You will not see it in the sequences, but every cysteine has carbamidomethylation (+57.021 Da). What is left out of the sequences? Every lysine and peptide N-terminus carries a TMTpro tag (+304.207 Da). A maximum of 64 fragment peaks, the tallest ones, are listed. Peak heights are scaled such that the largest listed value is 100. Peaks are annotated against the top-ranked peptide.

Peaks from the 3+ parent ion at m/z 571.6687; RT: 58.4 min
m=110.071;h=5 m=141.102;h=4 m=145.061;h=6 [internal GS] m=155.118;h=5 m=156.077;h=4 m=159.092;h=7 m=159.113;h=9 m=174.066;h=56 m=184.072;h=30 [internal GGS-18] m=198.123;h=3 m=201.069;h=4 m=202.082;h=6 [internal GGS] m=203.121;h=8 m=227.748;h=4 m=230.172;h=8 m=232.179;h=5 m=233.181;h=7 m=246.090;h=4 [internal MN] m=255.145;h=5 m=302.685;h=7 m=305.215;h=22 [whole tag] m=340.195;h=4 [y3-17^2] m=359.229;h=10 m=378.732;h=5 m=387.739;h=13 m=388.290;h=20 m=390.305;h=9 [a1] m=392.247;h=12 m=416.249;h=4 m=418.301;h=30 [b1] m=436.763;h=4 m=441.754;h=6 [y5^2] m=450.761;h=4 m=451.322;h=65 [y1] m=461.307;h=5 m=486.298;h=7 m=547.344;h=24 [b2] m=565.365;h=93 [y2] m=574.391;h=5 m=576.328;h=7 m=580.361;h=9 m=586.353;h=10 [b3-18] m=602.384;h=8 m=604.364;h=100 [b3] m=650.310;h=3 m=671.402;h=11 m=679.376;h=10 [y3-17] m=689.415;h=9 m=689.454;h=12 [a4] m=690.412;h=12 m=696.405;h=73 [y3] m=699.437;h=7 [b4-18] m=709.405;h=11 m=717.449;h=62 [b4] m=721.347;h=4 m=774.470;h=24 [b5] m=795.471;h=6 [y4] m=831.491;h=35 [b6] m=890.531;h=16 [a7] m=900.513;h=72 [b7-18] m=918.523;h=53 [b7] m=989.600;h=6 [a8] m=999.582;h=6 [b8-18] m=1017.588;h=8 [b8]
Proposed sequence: IEGLGGSVMNK
Confidence in the match: 0.99
Formula: C62[13C]14H131N15[15N]4O22S
Theoretical neutral mass: 1711.9788 Da
Precursor mass error: +3.2 ppm
Observed mass: 1711.984 Da
Order not shown by the fragments: none

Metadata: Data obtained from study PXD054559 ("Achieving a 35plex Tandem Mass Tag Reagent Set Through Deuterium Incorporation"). Species sampled: Homo sapiens. Experimental condition: material: cells. Enzymatic digestion was performed using trypsin. The spectra were recorded with HCD fragmentation.